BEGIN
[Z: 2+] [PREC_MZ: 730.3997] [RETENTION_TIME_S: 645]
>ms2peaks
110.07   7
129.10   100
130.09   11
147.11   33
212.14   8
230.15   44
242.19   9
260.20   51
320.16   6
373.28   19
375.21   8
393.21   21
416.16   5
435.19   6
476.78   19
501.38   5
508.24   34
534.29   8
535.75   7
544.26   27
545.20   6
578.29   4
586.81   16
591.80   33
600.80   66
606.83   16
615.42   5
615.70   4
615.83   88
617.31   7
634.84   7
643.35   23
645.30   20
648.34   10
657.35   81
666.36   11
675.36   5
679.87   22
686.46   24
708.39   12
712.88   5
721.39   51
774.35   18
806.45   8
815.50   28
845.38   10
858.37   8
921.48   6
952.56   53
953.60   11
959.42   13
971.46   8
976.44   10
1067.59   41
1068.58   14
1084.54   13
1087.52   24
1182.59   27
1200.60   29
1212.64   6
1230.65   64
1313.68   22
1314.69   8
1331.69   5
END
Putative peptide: TKYDHEANKLLK
Posterior probability: 0.99
Mods: none; Share of listed intensity explained: 86%; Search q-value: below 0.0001; Organism: Akkermansia muciniphila
Fragment assignments: y1-H2O 129.10; y10²⁺ 615.83; b11²⁺ 657.35; b10²⁺ 600.80; y10 1230.65; y8 952.56; precursor-H2O²⁺ 721.39; y2 260.20; b2 230.15; y9 1067.59; b4 508.24; y1 147.11; b10-H2O²⁺ 591.80; b10 1200.60; y7 815.50; b9²⁺ 544.26; b10-H2O 1182.59; y6 686.46; b9 1087.52; b11 1313.68; y11²⁺ 679.87; b3 393.21; b5 645.30; y8²⁺ 476.78; y3 373.28; b6 774.35; y10-H2O²⁺ 606.83; b8 959.42; y1-NH3 130.09; b7 845.38; b11-H2O²⁺ 648.34; y2-H2O 242.19; b3-H2O 375.21; b2-H2O 212.14; y9²⁺ 534.29; imm H 110.07; a5 617.31; b9-NH3²⁺ 535.75; internal YDHE 545.20; y10-H2O 1212.64; y4 501.38; internal YDH 416.16; y5 615.42

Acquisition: Sample from Akkermansia muciniphila ATCC BAA-835. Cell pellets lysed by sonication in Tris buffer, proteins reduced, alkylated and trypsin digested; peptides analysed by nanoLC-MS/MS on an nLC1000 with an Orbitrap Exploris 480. The sample: strain: MucT (ATCC BAA-835); material: cells; medium: basal medium; treatment: vehicle control; time: 12 h. Protease for the digest: trypsin. Mass spectrometer Orbitrap Exploris 480, fragmentation HCD.